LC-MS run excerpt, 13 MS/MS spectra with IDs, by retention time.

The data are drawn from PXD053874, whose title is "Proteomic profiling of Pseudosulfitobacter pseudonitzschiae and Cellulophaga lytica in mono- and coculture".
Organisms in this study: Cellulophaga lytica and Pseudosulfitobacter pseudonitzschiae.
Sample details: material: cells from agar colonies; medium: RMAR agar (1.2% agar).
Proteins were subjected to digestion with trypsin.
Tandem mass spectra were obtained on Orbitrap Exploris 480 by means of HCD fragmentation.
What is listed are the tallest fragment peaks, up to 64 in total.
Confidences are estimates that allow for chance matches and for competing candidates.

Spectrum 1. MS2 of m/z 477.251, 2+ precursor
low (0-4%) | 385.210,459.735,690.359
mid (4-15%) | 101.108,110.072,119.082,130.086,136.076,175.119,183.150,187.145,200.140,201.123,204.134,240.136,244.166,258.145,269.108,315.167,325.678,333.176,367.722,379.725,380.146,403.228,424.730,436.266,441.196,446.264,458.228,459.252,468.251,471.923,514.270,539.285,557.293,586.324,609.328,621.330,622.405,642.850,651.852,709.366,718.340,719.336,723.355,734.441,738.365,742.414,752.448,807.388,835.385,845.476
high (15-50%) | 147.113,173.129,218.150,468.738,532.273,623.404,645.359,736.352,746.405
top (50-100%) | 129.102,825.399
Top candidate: KSEYIDAK (prob. 99%)
Modifications: none | Protein match: Magnesium chelatase subunit Chll (Celly_2532, F0RIK5) | Precursor neutral mass: 952.487 Da
Peak identities: a1 at 101.108, y1-18 at 129.102, y1-17 at 130.086, immonium Y at 136.076, y1 at 147.113, y2-18 at 200.140, y2-17 at 201.123, y2 at 218.150, y3-18 at 315.167, y3 at 333.176, int. SEY at 380.146, y4 at 446.264, parent-18^2 at 468.251, parent-17^2 at 468.738, y5 at 609.328, b5 at 621.330, b6-18 at 718.340, b6-17 at 719.336, b6 at 736.352, y6 at 738.365, b7 at 807.388, y7 at 825.399
Apparently also in the isolation window: KEAEKVTIEAQGK, charge 3, m/z 477.60; its peaks: y2 at 204.134, b2 at 258.145, y4 at 403.228, b4 at 458.228, y5 at 532.273, b5 at 586.324, y6 at 645.359, y7 at 746.405, y8 at 845.476

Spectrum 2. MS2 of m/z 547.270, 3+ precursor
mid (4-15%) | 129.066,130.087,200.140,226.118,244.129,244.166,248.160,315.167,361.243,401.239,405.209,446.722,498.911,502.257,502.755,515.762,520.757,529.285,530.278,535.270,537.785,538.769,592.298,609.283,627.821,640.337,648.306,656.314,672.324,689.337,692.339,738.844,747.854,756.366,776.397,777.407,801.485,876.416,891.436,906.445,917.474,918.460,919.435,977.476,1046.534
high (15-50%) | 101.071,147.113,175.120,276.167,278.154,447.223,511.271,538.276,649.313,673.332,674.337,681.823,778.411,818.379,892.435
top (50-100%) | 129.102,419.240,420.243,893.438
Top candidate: GAQEAHEAVRPTDMK (prob. 90%)
Modifications: none | Protein match: DNA topoisomerase 1 (topA, F0RCB6) | Precursor neutral mass: 1638.788 Da
Peak identities: a2 at 101.071, b2 at 129.066, y1-18 at 129.102, y1-17 at 130.087, y1 at 147.113, y2 at 278.154, y10^2 at 592.298, y11^2 at 627.821, b13^2 at 681.823, y12^2 at 692.339, y13-17^2 at 747.854, y13^2 at 756.366, y9 at 1046.534
Apparently also in the isolation window: AKDKNDPFR, charge 2, m/z 545.79; its peaks: y1 at 175.120, b2 at 200.140, b3 at 315.167, y3 at 419.240, y5 at 648.306, y7 at 891.436

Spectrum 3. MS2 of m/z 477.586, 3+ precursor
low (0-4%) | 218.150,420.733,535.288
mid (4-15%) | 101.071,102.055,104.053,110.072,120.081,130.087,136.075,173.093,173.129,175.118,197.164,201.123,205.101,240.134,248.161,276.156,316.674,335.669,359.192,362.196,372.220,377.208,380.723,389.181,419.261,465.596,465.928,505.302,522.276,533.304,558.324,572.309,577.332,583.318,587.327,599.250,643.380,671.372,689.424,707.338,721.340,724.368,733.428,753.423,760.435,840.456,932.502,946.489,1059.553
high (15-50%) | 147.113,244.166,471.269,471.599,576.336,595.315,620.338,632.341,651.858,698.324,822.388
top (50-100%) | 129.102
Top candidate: AENHFVISNSGKK (prob. 90%)
Modifications: none | Protein match: Aldehyde dehydrogenase (Pyrroloquinoline-quinone) (Celly_1798, F0RBY7) | Precursor neutral mass: 1429.736 Da
Peak identities: immonium E at 102.055, immonium H at 110.072, immonium F at 120.081, y1-18 at 129.102, y1-17 at 130.087, y1 at 147.113, a2 at 173.093, y4 at 419.261, y5 at 533.304, b5 at 599.250, y6 at 620.338, b6 at 698.324, y7 at 733.428

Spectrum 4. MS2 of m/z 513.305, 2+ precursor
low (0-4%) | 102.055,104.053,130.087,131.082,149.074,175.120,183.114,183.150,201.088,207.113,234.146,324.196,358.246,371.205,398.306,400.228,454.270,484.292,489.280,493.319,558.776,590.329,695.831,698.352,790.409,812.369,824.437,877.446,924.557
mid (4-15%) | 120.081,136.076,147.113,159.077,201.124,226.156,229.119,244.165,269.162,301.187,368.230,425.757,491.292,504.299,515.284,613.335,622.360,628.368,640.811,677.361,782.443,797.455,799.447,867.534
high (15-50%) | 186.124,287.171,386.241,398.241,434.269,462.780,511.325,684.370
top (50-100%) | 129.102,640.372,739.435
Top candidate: TGKVELPGPK (prob. 99%)
Modifications: none | Protein match: Translation initiation factor IF-2 (infB, F0RCH9) | Precursor neutral mass: 1024.595 Da
Peak identities: immonium E at 102.055, y1-18 at 129.102, y1-17 at 130.087, a2 at 131.082, y1 at 147.113, b2 at 159.077, int. GK at 186.124, y2-18 at 226.156, y2 at 244.165, b3-18 at 269.162, b3 at 287.171, y3 at 301.187, a4 at 358.246, b4-18 at 368.230, b4 at 386.241, y4 at 398.241, y8-17^2 at 425.757, y8^2 at 434.269, y9-17^2 at 454.270, y9^2 at 462.780, parent-18^2 at 504.299, y5 at 511.325, b5 at 515.284, y6-18 at 622.360, b6 at 628.368, y6 at 640.372, y7 at 739.435, b8 at 782.443, y8 at 867.534, y9 at 924.557
Apparently also in the isolation window: EVIAELHSK, charge 2, m/z 513.28; its peaks: b2 at 229.119, y2 at 234.146, y3 at 371.205, y4 at 484.292, y5 at 613.335, y6 at 684.370, y7 at 797.455

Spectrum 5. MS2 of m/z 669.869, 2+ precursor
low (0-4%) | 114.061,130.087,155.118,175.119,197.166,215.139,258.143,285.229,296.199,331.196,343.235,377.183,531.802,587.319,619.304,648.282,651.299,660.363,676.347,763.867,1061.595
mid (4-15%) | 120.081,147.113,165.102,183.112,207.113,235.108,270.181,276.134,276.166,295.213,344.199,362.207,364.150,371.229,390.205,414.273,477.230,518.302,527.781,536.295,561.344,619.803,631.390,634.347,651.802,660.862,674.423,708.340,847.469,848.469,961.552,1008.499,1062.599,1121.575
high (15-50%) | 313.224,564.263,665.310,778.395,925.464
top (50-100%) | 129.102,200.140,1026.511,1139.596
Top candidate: AKITFITSSNEK (prob. 99%)
Modifications: none | Protein match: Ferredoxin (Celly_2486, F0RI22) | Precursor neutral mass: 1337.723 Da
Peak identities: immonium F at 120.081, y1-18 at 129.102, y1-17 at 130.087, y1 at 147.113, b2-17 at 183.112, b2 at 200.140, int. IT at 215.139, y2-18 at 258.143, a3 at 285.229, b3-18 at 295.213, b3-17 at 296.199, b3 at 313.224, int. KIT at 343.235, int. ITF-18 at 344.199, int. ITF at 362.207, b4 at 414.273, y4 at 477.230, b5 at 561.344, y5 at 564.263, y11^2 at 634.347, y6-17 at 648.282, parent-18^2 at 660.862, y6 at 665.310, b6 at 674.423, y7 at 778.395, y8 at 925.464, y9-18 at 1008.499, y9 at 1026.511, y10-18 at 1121.575, y10 at 1139.596

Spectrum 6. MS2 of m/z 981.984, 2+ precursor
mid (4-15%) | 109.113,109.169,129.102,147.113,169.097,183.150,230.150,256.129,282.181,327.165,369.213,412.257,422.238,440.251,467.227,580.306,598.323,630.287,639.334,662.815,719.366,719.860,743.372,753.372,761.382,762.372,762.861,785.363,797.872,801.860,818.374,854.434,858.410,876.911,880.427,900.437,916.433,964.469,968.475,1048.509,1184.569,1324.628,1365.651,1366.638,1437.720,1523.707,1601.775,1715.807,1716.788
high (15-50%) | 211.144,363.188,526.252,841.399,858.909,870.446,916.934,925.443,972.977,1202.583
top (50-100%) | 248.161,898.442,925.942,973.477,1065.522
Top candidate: LPASAGTYHPNTNLYDTK (prob. 99%)
Modifications: none | Protein match: TonB-dependent receptor plug (Celly_2491, F0RI27) | Precursor neutral mass: 1961.953 Da
Peak identities: y1-18 at 129.102, y1 at 147.113, int. PA at 169.097, a2 at 183.150, b2 at 211.144, y2-18 at 230.150, y2 at 248.161, int. PAS at 256.129, b3 at 282.181, int. PASA at 327.165, y3 at 363.188, b4 at 369.213, a5 at 412.257, b5-18 at 422.238, b5 at 440.251, y4 at 526.252, b7-18 at 580.306, b7 at 598.323, y5 at 639.334, b13^2 at 662.815, b14^2 at 719.366, b8-18 at 743.372, y6 at 753.372, b8 at 761.382, y13^2 at 762.372, y14^2 at 797.872, y15^2 at 841.399, y7 at 854.434, b16^2 at 858.410, b16^2 M+1 at 858.909, a9 at 870.446, y16^2 at 876.911, b9-18 at 880.427, b9 at 898.442, y17-18^2 at 916.433, y17-17^2 at 916.934, y17^2 at 925.443, y17^2 M+1 at 925.942, y8 at 968.475, parent-18^2 at 972.977, parent-17^2 at 973.477, y9-17 at 1048.509, y9 at 1065.522, y10-18 at 1184.569, y10 at 1202.583, b13 at 1324.628, y11 at 1365.651, b14 at 1437.720, y13 at 1523.707, b16 at 1715.807

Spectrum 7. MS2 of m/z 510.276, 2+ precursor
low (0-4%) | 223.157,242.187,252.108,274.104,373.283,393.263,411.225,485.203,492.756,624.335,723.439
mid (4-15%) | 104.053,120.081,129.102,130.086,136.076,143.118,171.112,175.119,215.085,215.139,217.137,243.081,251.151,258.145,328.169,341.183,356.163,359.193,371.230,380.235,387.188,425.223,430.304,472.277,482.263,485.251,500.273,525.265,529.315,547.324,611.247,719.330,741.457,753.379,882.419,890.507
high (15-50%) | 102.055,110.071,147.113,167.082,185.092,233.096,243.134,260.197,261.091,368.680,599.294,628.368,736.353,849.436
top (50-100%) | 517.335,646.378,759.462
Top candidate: EMLESGIIK (prob. 99%)
Modifications: none | Protein match: ATP synthase subunit beta (atpD, F0RER9) | Precursor neutral mass: 1018.537 Da
Peak identities: a1 at 102.055, immonium M at 104.053, y1-18 at 129.102, y1-17 at 130.086, int. GI-28 at 143.118, y1 at 147.113, int. GI at 171.112, int. LE-28 at 215.139, a2 at 233.096, y2-18 at 242.187, b2-18 at 243.081, int. LE at 243.134, int. SGI at 258.145, y2 at 260.197, b2 at 261.091, int. ESG at 274.104, b3-18 at 356.163, y7-18^2 at 371.230, y3 at 373.283, y7^2 at 380.235, int. LESG at 387.188, y4 at 430.304, b4-18 at 485.203, y5 at 517.335, y6-18 at 628.368, y6 at 646.378, y7-18 at 741.457, y7 at 759.462, y8 at 890.507

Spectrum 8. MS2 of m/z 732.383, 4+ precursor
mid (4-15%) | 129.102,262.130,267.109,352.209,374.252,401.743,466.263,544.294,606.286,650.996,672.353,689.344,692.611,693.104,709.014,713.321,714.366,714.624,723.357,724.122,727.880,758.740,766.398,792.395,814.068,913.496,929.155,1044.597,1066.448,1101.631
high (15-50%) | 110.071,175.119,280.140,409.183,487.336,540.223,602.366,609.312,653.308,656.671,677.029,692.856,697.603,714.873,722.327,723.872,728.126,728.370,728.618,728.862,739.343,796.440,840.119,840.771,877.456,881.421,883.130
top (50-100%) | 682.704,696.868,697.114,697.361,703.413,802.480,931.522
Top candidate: AAHEMIIDC[+71.0371]RPFKQNGIEVTDIAKR (prob. 90%)
Protein match: Glycine dehydrogenase (decarboxylating) (gcvP, F0RED0) | Precursor neutral mass: 2925.503 Da
Peak identities: immonium H at 110.071, y1 at 175.119, b3-18 at 262.130, int. HE at 267.109, b3 at 280.140, y6^2 at 352.209, y3 at 374.252, y7^2 at 401.743, b4 at 409.183, y8^2 at 466.263, y4 at 487.336, b5 at 540.223, y5 at 602.366, b10^2 at 606.286, b6 at 653.308, y17^3 at 682.704, y23^4 at 696.868, y23^4 M+1 at 697.114, y23^4 M+2 at 697.361, y6 at 703.413, b18^3 at 709.014, y24^4 at 714.624, y24^4 M+1 at 714.873, parent-18^4 at 727.880, parent-17^4 at 728.126, parent-17^4 M+1 at 728.370, parent-17^4 M+2 at 728.618, y19^3 at 758.740, b7 at 766.398, b13^2 at 792.395, y20^3 at 796.440, y7 at 802.480, b21^3 at 814.068, y21^3 at 840.119, b8 at 881.421, y22^3 at 883.130, y8 at 931.522, y9 at 1044.597, y10 at 1101.631

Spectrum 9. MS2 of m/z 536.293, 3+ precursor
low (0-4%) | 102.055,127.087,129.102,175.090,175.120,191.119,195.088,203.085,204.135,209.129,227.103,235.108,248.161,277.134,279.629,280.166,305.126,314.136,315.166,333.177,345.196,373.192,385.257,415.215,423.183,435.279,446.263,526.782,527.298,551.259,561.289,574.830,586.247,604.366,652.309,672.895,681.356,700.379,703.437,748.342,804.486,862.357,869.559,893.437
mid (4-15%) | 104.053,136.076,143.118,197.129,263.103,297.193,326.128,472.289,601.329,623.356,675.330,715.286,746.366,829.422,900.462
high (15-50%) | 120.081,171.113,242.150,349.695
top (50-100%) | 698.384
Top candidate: FDVPTDKTVTAAITK (prob. 90%)
Modifications: none | Protein match: Uncharacterized protein (Celly_3159, F0RE21) | Precursor neutral mass: 1605.857 Da
Peak identities: immonium F at 120.081, y1-18 at 129.102, a2 at 235.108, y2 at 248.161, b2 at 263.103, y11^2 at 574.830, y6 at 604.366, y12^2 at 623.356, y13^2 at 672.895, y7 at 703.437, y8 at 804.486
Apparently also in the isolation window: GHMPYEFANDIEGK, charge 3, m/z 536.58; its peaks: b2 at 195.088, y2 at 204.135, b3 at 326.128, y3 at 333.177, b4 at 423.183, y4 at 446.263, y5 at 561.289, b5 at 586.247, y6 at 675.330, b6 at 715.286, y7 at 746.366, b7 at 862.357, y8 at 893.437

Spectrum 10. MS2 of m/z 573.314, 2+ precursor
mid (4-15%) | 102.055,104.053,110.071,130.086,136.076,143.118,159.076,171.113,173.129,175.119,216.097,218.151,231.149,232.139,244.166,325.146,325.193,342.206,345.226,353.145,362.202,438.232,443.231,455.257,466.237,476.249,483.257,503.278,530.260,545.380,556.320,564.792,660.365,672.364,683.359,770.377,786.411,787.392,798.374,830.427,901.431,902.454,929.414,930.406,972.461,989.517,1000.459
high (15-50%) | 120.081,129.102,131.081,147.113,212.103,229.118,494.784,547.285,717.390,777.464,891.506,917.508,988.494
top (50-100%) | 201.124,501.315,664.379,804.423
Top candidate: DILSGLANNTK (prob. 99%)
Modifications: none | Protein match: Multifunctional fusion protein (secD, F0RGC4) | Precursor neutral mass: 1144.613 Da
Peak identities: y1-18 at 129.102, y1-17 at 130.086, y1 at 147.113, a2 at 201.124, b2 at 229.118, b3 at 342.206, y3 at 362.202, y4 at 476.249, y5-17 at 530.260, y5 at 547.285, parent-17^2 at 564.792, y6 at 660.365, y7 at 717.390, y8-18 at 786.411, y8-17 at 787.392, y8 at 804.423, y9 at 917.508

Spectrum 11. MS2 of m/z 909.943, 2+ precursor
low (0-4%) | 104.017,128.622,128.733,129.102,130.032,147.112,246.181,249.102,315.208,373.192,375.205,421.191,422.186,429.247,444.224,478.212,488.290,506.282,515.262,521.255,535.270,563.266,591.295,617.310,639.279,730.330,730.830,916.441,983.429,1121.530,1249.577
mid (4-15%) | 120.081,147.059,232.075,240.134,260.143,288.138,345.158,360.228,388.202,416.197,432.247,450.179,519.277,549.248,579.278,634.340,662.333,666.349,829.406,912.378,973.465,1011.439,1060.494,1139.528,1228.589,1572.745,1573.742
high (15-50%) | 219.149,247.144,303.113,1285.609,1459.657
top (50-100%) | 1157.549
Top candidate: FVIC[+71.0371]GAPSGSYFSGEVK (prob. 90%)
Protein match: Branched-chain-amino-acid aminotransferase (Celly_0337, F0RHR3) | Precursor neutral mass: 1817.871 Da
Peak identities: immonium F at 120.081, y1-18 at 129.102, y1 at 147.112, a2 at 219.149, int. C[+71.0371]G at 232.075, y2 at 246.181, b2 at 247.144, int. IC[+71.0371]-28 at 260.143, int. IC[+71.0371] at 288.138, int. C[+71.0371]GA at 303.113, int. IC[+71.0371]G at 345.158, b3 at 360.228, int. IC[+71.0371]GA at 416.197, y4 at 432.247, y5 at 519.277, y11^2 at 579.278, b5 at 591.295, a6 at 634.340, int. PSGSYF at 639.279, b6 at 662.333, y6 at 666.349, y14^2 at 730.330, y14^2 M+1 at 730.830, y7 at 829.406, y8 at 916.441, y9 at 973.465, y10 at 1060.494, y11-18 at 1139.528, y11 at 1157.549, y12 at 1228.589, y13 at 1285.609, y14 at 1459.657, y15 at 1572.745, y15 M+1 at 1573.742

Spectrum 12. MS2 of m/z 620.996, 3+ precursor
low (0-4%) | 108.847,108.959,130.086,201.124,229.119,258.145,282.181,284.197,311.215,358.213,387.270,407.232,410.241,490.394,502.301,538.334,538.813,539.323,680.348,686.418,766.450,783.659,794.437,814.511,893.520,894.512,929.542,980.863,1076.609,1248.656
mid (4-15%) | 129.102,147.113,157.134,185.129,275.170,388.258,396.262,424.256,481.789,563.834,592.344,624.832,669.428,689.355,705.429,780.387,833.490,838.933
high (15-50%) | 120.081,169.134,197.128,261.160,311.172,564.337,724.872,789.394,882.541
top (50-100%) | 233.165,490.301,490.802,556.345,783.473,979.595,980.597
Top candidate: ALVEAEGDFDKAIDVLR (prob. 99%)
Modifications: none | Protein match: Elongation factor Ts (tsf, F0RC27) | Precursor neutral mass: 1859.966 Da
Peak identities: immonium F at 120.081, a2 at 157.134, b2 at 185.129, b3 at 284.197, y3 at 387.270, y4 at 502.301, y9^2 at 538.813, y11^2 at 624.832, b13^2 at 680.348, y6 at 686.418, y12^2 at 689.355, y13^2 at 724.872, y14-18^2 at 780.387, y14^2 at 789.394, y7 at 814.511, y15^2 at 838.933, y8 at 929.542, y9 at 1076.609, y11 at 1248.656
Apparently also in the isolation window: IFPVNLPALQK, charge 2, m/z 620.38; its peaks: y1 at 147.113, b2 at 261.160, y2 at 275.170, b3 at 358.213, y3 at 388.258, y5 at 556.345, y6 at 669.428, y7 at 783.473, y8 at 882.541, y9 at 979.595

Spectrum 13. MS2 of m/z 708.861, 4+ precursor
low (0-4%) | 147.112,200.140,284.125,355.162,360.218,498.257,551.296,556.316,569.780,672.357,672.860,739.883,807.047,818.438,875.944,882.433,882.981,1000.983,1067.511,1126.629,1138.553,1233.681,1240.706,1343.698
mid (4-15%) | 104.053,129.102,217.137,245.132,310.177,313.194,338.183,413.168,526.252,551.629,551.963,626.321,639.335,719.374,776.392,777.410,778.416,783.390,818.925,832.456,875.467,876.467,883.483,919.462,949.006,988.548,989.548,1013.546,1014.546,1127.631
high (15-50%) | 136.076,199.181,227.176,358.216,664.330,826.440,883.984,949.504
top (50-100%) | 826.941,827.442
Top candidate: KQLADYLYSNASNLLANAVSKDDYR (prob. 90%)
Modifications: none | Protein match: Uncharacterized protein (Celly_2654, F0R9X6) | Precursor neutral mass: 2831.415 Da
Peak identities: immonium Y at 136.076, y2 at 338.183, b8^2 at 498.257, b5 at 556.316, y10^2 at 569.780, y11^2 at 626.321, b6 at 719.374, y13^2 at 739.883, y14^2 at 783.390, y15^2 at 818.925, b7 at 832.456, y16^2 at 875.944, y7 at 882.433, y17^2 at 919.462, y18^2 at 1000.983, y9 at 1067.511, y10 at 1138.553
Apparently also in the isolation window: LIMLPGEEIIHVLPQEYK, charge 3, m/z 708.06; its peaks: y1 at 147.112, b2 at 227.176, y2 at 310.177, b3 at 358.216, y5 at 664.330, y8 at 1013.546, y9 at 1126.629